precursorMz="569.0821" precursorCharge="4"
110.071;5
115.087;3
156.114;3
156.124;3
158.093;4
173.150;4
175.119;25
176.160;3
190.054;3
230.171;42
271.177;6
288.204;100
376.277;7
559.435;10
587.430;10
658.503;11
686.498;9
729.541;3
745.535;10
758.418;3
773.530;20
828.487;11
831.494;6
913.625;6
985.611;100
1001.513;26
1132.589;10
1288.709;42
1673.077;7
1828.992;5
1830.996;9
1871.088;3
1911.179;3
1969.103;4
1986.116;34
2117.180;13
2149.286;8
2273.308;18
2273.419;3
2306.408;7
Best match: (tmt)-K(tmt)VSPDPQK(tmt)SSEDIR [99%]
Chemical formula: C90[13C]12H172N23[15N]3O31; Intensity explained: 75%; Bonds covered: 7 of 13; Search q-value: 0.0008; Neutral mass: 2272.299 Da; Residues whose order the peaks leave open: P4-D5, P6-E11
What each peak is:
- 288.204: y2+
- 985.611: b5+
- 1288.709: y9+
- 230.171: cleaved tag
- 1986.116: b12+
- 175.119: y1+
- 773.530: b3+
- 2273.308: precursor+
- 658.503: a2+
- 559.435: a1+
- 587.430: b1+
- 745.535: a3+
- 686.498: b2+
- 271.177: y2-NH3+
- 158.093: y1-NH3+
- 1969.103: b12-NH3+
- 1871.088: b11+

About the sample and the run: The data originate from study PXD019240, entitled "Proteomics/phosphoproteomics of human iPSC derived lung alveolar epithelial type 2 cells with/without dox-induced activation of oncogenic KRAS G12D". The specimen is from Homo sapiens. Recorded for this sample: strain: iPSC line with NKX2-1 GFP and SFTPC tdTomato reporters; material: iPSC-derived alveolar epithelial type 2 cells; genotype: doxycycline-inducible KRAS G12D in AAVS1; extract: whole proteome; tmt mix: doxycycline vs vehicle. The protease here was trypsin. Acquisition was done on Q Exactive HF-X. The peak lists were processed by MaxQuant, which moves fragments of known charge to their 1+ m/z.